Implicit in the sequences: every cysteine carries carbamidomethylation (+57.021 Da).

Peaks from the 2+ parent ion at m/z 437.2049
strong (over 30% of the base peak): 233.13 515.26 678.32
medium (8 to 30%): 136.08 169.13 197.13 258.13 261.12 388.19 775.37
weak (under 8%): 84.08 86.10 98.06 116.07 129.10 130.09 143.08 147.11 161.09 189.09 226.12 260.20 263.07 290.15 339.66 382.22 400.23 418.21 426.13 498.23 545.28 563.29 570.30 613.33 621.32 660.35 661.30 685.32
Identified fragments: none
Call: no confident match
Precursor neutral mass: 872.395 Da

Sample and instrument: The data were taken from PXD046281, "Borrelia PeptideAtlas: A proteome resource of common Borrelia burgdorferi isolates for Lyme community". The material is from Borreliella burgdorferi. Recorded for this sample: run type: fraction series; strain: B31-5A4; extract: total proteome, high pH reversed-phase fractionation; fraction: fraction 9.